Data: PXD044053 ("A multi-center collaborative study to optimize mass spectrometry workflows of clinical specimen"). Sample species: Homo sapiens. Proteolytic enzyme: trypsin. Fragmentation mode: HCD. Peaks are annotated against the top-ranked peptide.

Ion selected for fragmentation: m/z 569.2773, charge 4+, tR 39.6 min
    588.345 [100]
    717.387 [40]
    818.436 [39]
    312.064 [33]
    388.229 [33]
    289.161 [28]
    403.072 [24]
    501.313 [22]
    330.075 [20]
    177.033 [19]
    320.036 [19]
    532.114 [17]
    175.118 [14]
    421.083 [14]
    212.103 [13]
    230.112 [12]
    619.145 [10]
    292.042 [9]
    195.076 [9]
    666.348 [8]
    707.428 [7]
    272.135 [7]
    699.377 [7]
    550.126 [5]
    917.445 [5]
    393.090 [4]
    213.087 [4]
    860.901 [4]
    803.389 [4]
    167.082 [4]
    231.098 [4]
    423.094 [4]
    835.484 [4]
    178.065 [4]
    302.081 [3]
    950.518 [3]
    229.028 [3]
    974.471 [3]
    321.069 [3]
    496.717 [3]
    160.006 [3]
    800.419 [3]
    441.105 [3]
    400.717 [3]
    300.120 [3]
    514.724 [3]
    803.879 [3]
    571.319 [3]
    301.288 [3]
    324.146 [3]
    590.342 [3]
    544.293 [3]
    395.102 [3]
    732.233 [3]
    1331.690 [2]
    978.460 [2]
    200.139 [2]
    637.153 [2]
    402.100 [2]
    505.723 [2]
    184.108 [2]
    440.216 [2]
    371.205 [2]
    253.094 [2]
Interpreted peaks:
175.118,y1
212.103,b2-H2O
213.087,b2-NH3
230.112,b2
544.293,y8++
666.348,y10++
707.428,y5
803.389,y12++
835.484,y6
860.901,y13++
917.445,y14++
950.518,y7
974.471,y15++
1331.690,y10
Suggested sequence: TQPNLDNC[+57.0215]PFHDQPHLK[+57.0215]R - doubtful, 20%; TQPNLDNC[+57.0215]PFHDQPH[+57.0215]LKR - doubtful, 15%; something unlisted - leaning, 65%
Localization is not certain.
Neutral mass: 2273.080 Da